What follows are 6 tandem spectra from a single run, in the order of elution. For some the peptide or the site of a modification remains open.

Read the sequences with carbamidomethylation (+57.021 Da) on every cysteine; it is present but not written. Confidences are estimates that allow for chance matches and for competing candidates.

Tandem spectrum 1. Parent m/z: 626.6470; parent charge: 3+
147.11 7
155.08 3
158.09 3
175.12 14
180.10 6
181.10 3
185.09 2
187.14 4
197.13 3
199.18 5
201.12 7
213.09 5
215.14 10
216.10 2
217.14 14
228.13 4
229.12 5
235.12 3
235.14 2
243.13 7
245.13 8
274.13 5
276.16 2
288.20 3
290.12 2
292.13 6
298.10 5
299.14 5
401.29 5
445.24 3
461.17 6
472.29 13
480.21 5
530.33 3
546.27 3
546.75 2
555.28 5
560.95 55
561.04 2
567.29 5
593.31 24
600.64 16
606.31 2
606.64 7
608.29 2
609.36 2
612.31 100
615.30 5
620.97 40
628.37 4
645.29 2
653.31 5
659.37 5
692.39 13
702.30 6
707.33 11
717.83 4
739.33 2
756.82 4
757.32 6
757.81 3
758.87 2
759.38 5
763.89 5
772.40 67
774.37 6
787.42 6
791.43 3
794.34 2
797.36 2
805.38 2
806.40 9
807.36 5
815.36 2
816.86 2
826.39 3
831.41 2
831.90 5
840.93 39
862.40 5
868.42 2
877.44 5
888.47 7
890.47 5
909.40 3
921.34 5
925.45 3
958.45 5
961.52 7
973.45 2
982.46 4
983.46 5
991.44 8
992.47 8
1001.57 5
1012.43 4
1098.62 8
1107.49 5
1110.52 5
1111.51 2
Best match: [Carbamyl]-GPHCERPLTQEELLR, 99%
Modified residues: carbamylation on the N-terminus | Mass error: -1.2 ppm | Protein: Vacuolar protein sorting-associated protein 72 homolog (VPS72, Q15906) | Position in protein: 160-174 | Stretches of unproven order: E5-R6
Peak annotations:
y1-NH3+ 158.09
y1+ 175.12
y2+ 288.20
y3+ 401.29
y4+ 530.33
y13+++ 560.95
y14+++ 593.31
precursor-NH3+++ 620.97
y5+ 659.37
y11++ 692.39
b12++ 739.33
y12-NH3++ 763.89
y12++ 772.40
y6+ 787.42
y13++ 840.93
y7+ 888.47
y8+ 1001.57
y9+ 1098.62

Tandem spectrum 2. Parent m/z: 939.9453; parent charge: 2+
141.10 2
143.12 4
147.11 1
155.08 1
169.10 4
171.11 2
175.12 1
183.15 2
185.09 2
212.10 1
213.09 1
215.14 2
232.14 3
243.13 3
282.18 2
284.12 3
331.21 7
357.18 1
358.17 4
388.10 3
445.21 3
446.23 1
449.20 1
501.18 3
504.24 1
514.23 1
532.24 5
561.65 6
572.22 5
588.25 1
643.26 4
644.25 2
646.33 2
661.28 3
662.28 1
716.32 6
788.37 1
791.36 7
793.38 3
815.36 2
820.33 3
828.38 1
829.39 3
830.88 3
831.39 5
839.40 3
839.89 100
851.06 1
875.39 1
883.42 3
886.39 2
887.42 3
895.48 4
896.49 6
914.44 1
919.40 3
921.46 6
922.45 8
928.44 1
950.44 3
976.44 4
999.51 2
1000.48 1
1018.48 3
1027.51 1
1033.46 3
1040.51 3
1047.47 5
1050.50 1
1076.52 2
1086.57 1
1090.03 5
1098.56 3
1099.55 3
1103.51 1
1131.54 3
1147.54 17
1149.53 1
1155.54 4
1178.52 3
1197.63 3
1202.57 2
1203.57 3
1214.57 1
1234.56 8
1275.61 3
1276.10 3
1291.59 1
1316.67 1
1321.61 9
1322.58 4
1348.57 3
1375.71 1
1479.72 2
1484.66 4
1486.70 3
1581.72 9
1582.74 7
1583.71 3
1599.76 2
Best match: LSPPYSSPQEFAQ[Deamidated]DVGR, 99%
Modified residues: deamidation on Q13 | Mass error: -1.9 ppm | Protein: Transcription intermediary factor 1-beta (TRIM28, Q13263) | Position in protein: 751-767 | Stretches of unproven order: Q9-E10, A12-Q13
Peak annotations:
y1+ 175.12
int SP 185.09
y2+ 232.14
y3+ 331.21
int PPY 358.17
int SPPY 445.21
y4+ 446.23
int PPYSS 532.24
y6+ 646.33
y14++ 791.36
y7+ 793.38
y15-H2O++ 830.88
y15-NH3++ 831.39
y15++ 839.89
y16++ 883.42
y9-NH3+ 1033.46
y9+ 1050.50
y10+ 1147.54
y11+ 1234.56
y12+ 1321.61
y13+ 1484.66
y14+ 1581.72

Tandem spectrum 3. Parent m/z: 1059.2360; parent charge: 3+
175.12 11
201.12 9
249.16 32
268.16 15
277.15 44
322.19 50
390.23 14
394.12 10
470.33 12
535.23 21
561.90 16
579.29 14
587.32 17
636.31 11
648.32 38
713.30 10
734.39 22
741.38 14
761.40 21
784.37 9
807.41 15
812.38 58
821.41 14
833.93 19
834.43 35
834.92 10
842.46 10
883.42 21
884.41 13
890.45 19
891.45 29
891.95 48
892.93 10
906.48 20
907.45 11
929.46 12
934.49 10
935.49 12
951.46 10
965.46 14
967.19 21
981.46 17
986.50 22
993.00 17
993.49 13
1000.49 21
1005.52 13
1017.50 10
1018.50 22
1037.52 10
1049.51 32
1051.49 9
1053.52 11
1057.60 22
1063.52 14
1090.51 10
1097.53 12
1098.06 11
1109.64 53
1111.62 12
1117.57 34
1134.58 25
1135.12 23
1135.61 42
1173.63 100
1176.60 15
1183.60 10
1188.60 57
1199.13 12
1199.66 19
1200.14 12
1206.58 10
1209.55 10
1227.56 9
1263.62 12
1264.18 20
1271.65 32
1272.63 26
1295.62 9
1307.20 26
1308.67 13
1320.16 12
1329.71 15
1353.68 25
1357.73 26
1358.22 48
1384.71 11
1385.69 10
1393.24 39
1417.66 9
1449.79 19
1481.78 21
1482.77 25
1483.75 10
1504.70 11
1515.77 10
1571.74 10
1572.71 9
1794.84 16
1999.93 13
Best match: YLIATSEQPIAALHRDEWLRPEDLPIK at M+1, 55%; alternatively something unlisted, 45%
Peak annotations:
a2+ 249.16
b2+ 277.15
b3+ 390.23
y4+ 470.33
b9-NH3+ 986.50
y19++ 1135.12
b20-H2O++ 1173.63
y22++ 1307.20
y23++ 1357.73
y23++ M+1 1358.22
y24-NH3++ 1384.71
y24++ 1393.24
y25++ 1449.79

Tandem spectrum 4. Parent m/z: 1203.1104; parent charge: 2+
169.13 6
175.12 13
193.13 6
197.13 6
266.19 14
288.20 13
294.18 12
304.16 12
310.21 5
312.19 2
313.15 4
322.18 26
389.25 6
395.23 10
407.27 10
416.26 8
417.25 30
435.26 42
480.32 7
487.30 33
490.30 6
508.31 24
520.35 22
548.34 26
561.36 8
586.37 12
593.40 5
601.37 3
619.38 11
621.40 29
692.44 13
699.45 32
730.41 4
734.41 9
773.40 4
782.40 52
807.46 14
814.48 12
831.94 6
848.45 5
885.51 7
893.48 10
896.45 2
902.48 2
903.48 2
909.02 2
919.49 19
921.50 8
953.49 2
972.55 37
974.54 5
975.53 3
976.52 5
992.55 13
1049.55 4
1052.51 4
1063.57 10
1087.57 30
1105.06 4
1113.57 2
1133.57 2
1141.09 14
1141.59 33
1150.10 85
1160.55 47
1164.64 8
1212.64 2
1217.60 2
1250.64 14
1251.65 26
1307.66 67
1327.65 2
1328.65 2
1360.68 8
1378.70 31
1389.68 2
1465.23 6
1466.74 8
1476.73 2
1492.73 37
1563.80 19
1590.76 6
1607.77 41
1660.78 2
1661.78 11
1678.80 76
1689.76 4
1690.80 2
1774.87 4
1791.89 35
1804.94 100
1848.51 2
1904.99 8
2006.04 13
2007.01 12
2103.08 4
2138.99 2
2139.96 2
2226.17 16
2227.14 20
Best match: [Acetyl]-M[Oxidation]LPTIIADNAGYDSADLVAQLR, 99%
Modified residues: acetylation on the N-terminus and oxidation on M1 | Mass error: +4.9 ppm | Protein: T-complex protein 1 subunit beta (CCT2, P78371) | Position in protein: 445-466 | Stretches of unproven order: M1-L2
Peak annotations:
y1+ 175.12
y2+ 288.20
y3+ 416.26
y4+ 487.30
y5+ 586.37
y6+ 699.45
y7+ 814.48
y8+ 885.51
y17++ 896.45
y9+ 972.55
y10+ 1087.57
y11+ 1250.64
y12+ 1307.66
y13-H2O+ 1360.68
y13+ 1378.70
y14+ 1492.73
y15-NH3+ 1590.76
y15+ 1607.77
y16-H2O+ 1660.78
y16-NH3+ 1661.78
y16+ 1678.80
y17-NH3+ 1774.87
y17+ 1791.89
y18+ 1904.99
y19+ 2006.04
y20+ 2103.08
Probable co-eluting peptide: NPTVEVDLFTSKGLFRAAVPSGASTGIYEALELR (3+, m/z 1203.63): b3+ 313.15, y3+ 417.25, y6+ 730.41, y9+ 1063.57, y10+ 1164.64, y14+ 1466.74, y15+ 1563.80, y18+ 1804.94

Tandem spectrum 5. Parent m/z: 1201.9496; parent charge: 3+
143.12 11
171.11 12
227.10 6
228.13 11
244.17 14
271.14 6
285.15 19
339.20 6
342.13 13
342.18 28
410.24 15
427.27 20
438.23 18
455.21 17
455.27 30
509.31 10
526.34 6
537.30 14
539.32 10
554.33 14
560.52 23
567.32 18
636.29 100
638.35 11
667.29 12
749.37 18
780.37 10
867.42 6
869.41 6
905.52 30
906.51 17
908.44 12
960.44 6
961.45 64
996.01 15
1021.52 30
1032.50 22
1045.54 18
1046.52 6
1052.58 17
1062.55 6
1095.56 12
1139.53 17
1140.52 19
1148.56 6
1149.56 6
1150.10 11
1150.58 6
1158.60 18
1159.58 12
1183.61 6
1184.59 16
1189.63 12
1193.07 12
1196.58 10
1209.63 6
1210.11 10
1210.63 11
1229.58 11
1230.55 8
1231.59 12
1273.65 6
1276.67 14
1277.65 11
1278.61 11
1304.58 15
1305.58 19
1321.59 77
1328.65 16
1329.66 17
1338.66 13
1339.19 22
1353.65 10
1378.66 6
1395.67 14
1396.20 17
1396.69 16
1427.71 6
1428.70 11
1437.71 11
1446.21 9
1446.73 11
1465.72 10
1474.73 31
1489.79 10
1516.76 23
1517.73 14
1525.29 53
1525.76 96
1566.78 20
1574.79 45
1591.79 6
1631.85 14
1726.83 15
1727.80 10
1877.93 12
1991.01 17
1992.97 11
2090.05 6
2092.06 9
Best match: AVGNIVTGTDEQTQVVLNCDVLSHFPNLLSHPK at M+1, 90%
Modified residues: only the fixed ones | Protein: Importin subunit alpha-4 (KPNA3, O00505) | Position in protein: 307-339 | Stretches of unproven order: A1-V2, D10-E11, T13-V15, N18-L22, P26-H31, P32-K33
Peak annotations:
a2+ 143.12
b2+ 171.11
b3+ 228.13
y2+ 244.17
int VGN 271.14
int GNI 285.15
y6-NH3++ 339.20
b4+ 342.18
a5+ 427.27
b5-NH3+ 438.23
b5+ 455.27
a6+ 526.34
b6-NH3+ 537.30
b6+ 554.33
b7-NH3+ 638.35
y8+ 905.52
y17++ 996.01
y18++ 1045.54
y9+ 1052.58
y20-H2O++ 1150.10
y20-NH3++ 1150.58
y10+ 1189.63
y21++ 1209.63
y22++ 1273.65
y11+ 1276.67
y23-NH3++ 1329.66
y24++ 1395.67
b14-H2O+ 1396.69
y25-NH3++ 1437.71
y25++ 1446.21
y26-H2O++ 1465.72
y26++ 1474.73
y27-NH3++ 1516.76
y28++ 1574.79
y16+ 1877.93
y17+ 1991.01
y18+ 2090.05

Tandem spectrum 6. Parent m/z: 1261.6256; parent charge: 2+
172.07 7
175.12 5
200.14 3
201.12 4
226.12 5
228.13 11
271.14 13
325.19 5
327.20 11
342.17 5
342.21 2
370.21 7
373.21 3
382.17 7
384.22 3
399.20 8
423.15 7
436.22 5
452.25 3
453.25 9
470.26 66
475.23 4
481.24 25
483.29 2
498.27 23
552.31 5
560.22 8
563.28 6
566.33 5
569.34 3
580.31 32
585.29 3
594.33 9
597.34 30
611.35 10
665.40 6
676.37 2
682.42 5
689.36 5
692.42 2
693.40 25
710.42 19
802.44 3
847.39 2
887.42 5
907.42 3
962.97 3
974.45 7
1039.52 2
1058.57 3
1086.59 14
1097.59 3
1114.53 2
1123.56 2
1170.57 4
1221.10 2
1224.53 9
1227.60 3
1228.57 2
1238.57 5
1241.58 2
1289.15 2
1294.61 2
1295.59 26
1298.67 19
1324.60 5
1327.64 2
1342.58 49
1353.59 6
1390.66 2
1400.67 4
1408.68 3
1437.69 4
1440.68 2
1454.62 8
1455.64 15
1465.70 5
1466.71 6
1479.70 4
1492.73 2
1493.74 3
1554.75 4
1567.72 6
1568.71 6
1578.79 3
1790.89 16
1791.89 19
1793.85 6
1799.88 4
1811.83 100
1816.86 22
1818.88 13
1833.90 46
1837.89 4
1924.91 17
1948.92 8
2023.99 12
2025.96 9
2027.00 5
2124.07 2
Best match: GNVQVVIPFLTESYSSSQDPPEK at M+1, 90%
Modified residues: none | Protein: Ubiquitin-like modifier-activating enzyme 1 (UBA1, P22314) | Position in protein: 605-627 | Stretches of unproven order: G1-N2, P8-F9, S13-Y14, S16-Q18, P21-K23
Peak annotations:
b2+ 172.07
int VQ-CO 200.14
int VQ 228.13
b3+ 271.14
int VQV 327.20
y3+ 373.21
b4-NH3+ 382.17
b4+ 399.20
y4-H2O+ 452.25
y4+ 470.26
b5-NH3+ 481.24
b5+ 498.27
a6+ 569.34
b6-NH3+ 580.31
y5+ 585.29
b6+ 597.34
a7+ 682.42
b7-H2O+ 692.42
b7-NH3+ 693.40
b7+ 710.42
y8+ 887.42
y17++ 962.97
y9+ 974.45
y11+ 1224.53
y12+ 1353.59
y13+ 1454.62
y14+ 1567.72
b17-H2O+ 1790.89
b17-NH3+ 1791.89
y16-H2O+ 1793.85
y16+ 1811.83
y17+ 1924.91
y18+ 2023.99

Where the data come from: Species: Homo sapiens. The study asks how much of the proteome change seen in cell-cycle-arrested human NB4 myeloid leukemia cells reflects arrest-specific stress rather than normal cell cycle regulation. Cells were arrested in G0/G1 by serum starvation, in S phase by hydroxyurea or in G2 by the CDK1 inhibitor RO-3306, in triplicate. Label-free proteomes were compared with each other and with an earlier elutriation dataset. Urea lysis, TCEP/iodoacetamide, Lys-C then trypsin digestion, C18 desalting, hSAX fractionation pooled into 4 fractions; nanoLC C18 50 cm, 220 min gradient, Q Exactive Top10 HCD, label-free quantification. Sample conditions: strain: NB4; material: cells; medium: RPMI-1640; method: label-free nanoLC-MS/MS, Q Exactive, Top10 HCD. Digested with trypsin. MS/MS fragmentation: HCD.